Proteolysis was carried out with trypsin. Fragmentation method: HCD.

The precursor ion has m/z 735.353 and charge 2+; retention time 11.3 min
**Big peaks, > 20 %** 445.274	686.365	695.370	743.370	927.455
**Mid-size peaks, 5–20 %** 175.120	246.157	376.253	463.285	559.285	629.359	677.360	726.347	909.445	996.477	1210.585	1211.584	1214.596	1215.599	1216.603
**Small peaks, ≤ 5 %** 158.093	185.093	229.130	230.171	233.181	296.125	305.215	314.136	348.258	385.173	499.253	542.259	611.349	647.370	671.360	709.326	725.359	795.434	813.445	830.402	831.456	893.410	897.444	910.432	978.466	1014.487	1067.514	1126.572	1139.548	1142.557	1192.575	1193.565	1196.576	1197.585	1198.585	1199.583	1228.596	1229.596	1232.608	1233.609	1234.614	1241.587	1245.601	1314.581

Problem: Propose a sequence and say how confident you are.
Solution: (tmtpro)-AS(ph)PSPSPSEAR
P(correct): 99%

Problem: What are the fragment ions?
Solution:
  158.093 y1-NH3
  175.120 y1
  185.093 int PS
  229.130 y2-NH3
  246.157 y2
  296.125 int PSE-H2O
  305.215 tag ion
  314.136 int PSE
  348.258 a1
  376.253 b1
  385.173 int PSEA
  445.274 b2-H3PO4
  542.259 y5-NH3
  559.285 y5
  629.359 b4-H3PO4
  686.365 precursor-H3PO4^2
  709.326 b4-H2O
  725.359 y7-H2O
  726.347 precursor-H2O^2
  743.370 y7
  813.445 b6-H3PO4
  830.402 y8
  893.410 b6-H2O
  909.445 y9-H2O
  910.432 y9-NH3
  927.455 y9
  996.477 y10-H3PO4
  1126.572 b9-H3PO4

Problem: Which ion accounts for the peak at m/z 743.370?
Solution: m/z: 743.370 | Ion: y7 | Description: the last 7 residues (PSPSEAR), charge 1+

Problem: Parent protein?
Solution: Proline-rich transmembrane protein 2 (Prrt2, E9PUL5), residues 97 to 107.